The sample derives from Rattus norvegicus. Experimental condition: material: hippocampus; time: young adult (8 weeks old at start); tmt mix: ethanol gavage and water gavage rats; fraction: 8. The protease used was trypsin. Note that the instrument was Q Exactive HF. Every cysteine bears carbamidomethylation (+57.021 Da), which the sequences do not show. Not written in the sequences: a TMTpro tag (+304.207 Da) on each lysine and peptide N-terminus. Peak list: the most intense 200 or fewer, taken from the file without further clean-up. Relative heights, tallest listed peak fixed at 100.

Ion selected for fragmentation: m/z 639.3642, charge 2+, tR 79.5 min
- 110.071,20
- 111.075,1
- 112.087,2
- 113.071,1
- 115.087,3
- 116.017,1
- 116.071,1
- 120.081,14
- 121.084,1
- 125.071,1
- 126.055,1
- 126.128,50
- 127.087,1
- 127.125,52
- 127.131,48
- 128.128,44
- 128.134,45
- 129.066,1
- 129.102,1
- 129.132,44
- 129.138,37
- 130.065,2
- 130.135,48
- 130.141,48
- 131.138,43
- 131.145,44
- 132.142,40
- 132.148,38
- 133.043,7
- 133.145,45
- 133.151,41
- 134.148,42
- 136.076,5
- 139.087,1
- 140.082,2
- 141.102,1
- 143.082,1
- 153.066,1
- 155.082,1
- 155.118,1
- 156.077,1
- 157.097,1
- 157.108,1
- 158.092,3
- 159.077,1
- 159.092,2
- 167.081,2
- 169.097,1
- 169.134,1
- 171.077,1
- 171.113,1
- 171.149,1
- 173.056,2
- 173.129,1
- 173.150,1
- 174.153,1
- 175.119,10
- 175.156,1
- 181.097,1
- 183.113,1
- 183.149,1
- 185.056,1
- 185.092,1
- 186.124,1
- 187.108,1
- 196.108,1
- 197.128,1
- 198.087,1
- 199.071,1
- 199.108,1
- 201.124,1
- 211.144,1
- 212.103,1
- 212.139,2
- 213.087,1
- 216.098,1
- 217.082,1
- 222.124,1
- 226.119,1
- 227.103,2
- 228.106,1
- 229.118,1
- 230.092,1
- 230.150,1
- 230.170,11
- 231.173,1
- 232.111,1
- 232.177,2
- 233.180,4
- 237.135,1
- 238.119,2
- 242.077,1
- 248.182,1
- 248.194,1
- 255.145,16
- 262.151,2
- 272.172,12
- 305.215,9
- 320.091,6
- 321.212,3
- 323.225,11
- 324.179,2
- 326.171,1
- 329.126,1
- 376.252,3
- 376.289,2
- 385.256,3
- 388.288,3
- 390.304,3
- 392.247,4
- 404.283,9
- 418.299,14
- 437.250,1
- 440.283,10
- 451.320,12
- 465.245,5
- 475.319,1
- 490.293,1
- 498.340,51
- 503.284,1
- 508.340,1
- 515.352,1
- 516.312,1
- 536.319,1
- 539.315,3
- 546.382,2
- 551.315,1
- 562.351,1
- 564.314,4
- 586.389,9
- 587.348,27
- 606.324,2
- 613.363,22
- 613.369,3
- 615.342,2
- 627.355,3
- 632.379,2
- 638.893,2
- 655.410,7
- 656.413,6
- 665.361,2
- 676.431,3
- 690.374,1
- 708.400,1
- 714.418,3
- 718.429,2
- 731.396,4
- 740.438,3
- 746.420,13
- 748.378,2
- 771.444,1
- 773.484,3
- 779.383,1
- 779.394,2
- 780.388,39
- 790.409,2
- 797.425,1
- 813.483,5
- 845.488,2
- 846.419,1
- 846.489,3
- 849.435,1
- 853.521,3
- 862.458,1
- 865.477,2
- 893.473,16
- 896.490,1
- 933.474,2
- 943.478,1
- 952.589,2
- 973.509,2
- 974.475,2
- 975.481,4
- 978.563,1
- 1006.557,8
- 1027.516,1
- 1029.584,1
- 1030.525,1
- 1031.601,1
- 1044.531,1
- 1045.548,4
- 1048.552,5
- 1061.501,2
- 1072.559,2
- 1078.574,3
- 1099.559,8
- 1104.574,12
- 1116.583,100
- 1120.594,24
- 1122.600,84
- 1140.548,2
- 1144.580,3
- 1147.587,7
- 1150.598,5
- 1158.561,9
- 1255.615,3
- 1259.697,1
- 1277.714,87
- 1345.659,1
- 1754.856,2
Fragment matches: 175.12: y1 +R, 272.17: y2 +P, 385.26: y3 +L, 498.34: y4 +L, 613.37: y5 +D, 714.42: y6 +T, 813.48: y7 +V, 465.25: b1 +C, 564.31: b2 +V, 665.36: b3 +T, 780.39: b4 +D, 893.47: b5 +L, 1006.56: b6 +L, 157.11: y1-H2O, 158.09: y1-NH3, 255.15: y2-NH3, 437.25: a1, 536.32: a2, 865.48: a5, 978.56: a6, 1277.71: prec, 112.09: imm R-NH3, 133.04: imm C(cam), 305.22: tag ion, 126.13: reporter, 127.13: reporter, 127.13: reporter, 128.13: reporter, 128.13: reporter, 129.13: reporter, 129.14: reporter, 130.14: reporter, 130.14: reporter, 131.14: reporter, 131.15: reporter, 132.14: reporter, 132.15: reporter, 133.15: reporter, 133.15: reporter, 134.15: reporter
Best match: CVTDLLPR
Probability correct: 99%
Modified residues: only the fixed ones
Molecular formula: C49[13C]7H97N13[15N]2O16S
Calculated mass: 1276.7134 Da
Cleavages seen: 7 of 7
Protein: Protein phosphatase Mn(2+)-dependent 1K (Ppm1k, A6K136)
Observed mass: 1276.714 Da
Order taken from the database: none